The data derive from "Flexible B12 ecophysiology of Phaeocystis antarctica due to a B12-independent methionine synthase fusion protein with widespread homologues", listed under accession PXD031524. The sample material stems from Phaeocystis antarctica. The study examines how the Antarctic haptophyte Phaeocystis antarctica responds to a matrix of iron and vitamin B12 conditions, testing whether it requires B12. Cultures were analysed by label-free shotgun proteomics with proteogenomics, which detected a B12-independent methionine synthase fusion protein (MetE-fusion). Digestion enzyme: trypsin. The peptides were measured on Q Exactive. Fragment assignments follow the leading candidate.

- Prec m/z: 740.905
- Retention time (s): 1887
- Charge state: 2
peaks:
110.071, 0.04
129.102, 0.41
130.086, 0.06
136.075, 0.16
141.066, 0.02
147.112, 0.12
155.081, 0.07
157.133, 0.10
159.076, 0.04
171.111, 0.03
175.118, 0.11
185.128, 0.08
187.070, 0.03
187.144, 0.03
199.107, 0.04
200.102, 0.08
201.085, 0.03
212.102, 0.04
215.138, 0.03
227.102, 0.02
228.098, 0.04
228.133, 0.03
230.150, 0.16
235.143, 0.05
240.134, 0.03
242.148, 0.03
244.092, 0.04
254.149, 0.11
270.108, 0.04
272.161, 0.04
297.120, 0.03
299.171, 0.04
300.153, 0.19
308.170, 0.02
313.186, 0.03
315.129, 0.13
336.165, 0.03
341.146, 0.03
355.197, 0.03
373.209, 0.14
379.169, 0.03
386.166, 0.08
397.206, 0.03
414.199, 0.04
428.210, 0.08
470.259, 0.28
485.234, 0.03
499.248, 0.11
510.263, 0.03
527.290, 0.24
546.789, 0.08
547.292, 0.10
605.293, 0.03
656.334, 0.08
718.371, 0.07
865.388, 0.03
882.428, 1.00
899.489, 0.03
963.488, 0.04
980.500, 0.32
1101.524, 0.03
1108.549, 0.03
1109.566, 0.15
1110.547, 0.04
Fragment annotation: 147.112 is y1 +K, 470.259 is y4 +PPE, 980.500 is y9, 159.076 is b2 +AS, 272.161 is b3 +L, 373.209 is b4 +T, 129.102 is y1-H2O, 130.086 is y1-NH3, 141.066 is b2-H2O, 254.149 is b3-H2O, 355.197 is b4-H2O, 300.153 is int(ADL), 397.206 is int(PADL), 414.199 is int(ADLN)
Call: ASLTKPADLNPPEK
Confidence: 90%
Explained intensity: 32% | Taxon: Phaeocystis antarctica | Residues whose order the peaks leave open: A1-S2, P6-N10, P11-E13